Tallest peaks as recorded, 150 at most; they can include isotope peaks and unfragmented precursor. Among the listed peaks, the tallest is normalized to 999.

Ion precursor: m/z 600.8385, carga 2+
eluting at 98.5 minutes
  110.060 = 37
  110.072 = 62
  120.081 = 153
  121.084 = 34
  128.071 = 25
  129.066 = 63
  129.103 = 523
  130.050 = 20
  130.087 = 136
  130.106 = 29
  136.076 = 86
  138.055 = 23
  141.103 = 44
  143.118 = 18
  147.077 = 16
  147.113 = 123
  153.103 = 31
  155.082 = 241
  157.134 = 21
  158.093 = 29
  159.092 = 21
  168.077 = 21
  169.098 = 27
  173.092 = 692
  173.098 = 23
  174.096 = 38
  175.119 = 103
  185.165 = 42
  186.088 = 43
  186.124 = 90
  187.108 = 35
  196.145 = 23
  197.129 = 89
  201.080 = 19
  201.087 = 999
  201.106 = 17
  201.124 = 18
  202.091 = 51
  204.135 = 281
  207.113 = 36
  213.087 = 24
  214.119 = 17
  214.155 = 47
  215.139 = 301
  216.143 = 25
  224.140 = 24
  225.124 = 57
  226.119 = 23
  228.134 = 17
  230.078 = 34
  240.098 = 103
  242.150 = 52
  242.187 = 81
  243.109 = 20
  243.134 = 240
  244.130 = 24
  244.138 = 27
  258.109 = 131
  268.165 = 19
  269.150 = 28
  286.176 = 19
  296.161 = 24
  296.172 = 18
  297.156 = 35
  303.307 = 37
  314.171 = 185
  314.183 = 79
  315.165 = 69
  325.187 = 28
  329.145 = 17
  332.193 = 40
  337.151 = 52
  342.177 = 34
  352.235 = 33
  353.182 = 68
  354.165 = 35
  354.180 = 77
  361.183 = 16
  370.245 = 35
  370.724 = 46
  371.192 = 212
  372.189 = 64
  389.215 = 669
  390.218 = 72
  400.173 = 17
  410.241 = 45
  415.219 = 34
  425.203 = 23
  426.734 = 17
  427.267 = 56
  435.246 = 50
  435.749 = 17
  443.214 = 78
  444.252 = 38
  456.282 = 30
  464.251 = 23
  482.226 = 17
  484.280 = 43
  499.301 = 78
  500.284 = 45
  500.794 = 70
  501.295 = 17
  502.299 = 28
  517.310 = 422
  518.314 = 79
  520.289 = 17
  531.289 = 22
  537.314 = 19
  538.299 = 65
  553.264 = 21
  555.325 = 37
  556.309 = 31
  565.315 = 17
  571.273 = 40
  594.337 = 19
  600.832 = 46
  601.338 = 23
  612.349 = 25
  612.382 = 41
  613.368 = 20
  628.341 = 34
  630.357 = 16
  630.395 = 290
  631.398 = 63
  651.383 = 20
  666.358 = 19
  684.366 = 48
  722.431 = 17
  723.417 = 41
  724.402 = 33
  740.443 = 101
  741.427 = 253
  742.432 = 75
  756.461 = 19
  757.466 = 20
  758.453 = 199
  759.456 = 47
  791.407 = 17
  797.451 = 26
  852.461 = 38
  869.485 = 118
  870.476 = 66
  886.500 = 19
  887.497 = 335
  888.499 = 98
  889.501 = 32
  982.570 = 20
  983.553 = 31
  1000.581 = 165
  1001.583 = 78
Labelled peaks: 129.103 y1-18, 130.087 y1-17, 130.106 y1-18 iso1, 147.113 y1, 158.093 int GQ-28, 173.092 a2, 174.096 a2 iso1, 186.088 int GQ, 186.124 y2-18, 187.108 y2-17, 201.087 b2, 202.091 b2 iso1, 204.135 y2, 214.155 int QL-28, 215.139 int EL-28, 216.143 int EL-28 iso1, 225.124 int EL-18, 240.098 int EQ-18, 242.150 int QL, 242.187 int LK, 243.109 int GQG, 243.134 int EL, 244.138 int EL iso1, 258.109 int EQ, 286.176 a3, 296.161 b3-18, 314.171 b3, 314.183 y3-18, 315.165 y3-17, 332.193 y3, 353.182 int LEQ-18, 370.245 int QLK, 371.192 int LEQ, 372.189 y4-17, 389.215 y4, 390.218 y4 iso1, 415.219 a4, 425.203 b4-18, 427.267 int QLKG, 435.246 b8^2, 435.749 b8^2 iso1, 443.214 b4, 444.252 y8^2, 484.280 int LEQL, 500.284 y5-17, 500.794 y9^2, 501.295 y9^2 iso1, 517.310 y5, 518.314 y5 iso1, 553.264 b5-18, 556.309 y10-18^2, 565.315 y10^2, 571.273 b5, 600.832 parent^2, 601.338 parent^2 iso1, 613.368 y6-17, 630.395 y6, 631.398 y6 iso1, 741.427 y7-17, 742.432 y7-17 iso1, 758.453 y7, 759.456 y7 iso1, 870.476 y8-17, 887.497 y8, 888.499 y8 iso1, 889.501 y8 iso2, 982.570 y9-18, 983.553 y9-17, 1000.581 y9, 1001.583 y9 iso1
Assignment: AELEQLKGQGK
How sure: probable, 90%
Chemical formula: C51H89N15O18
Precursor error: +9.5 ppm
Intensity explained: 74%
Bond coverage: 10 of 10
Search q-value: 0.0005
From protein: Vimentin (Vim, P20152)
Neutral mass: 1199.662 Da
Peptide ends: one end was not made by the enzyme

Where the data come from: Sample from Mus musculus. Sample conditions: strain: C57BL/6J; material: isolated lung alveolar type 2 cells; genotype: wild type (WT/CreERT). Proteolysis was carried out with trypsin. Tandem mass spectra were obtained on Q Exactive HF by means of HCD fragmentation.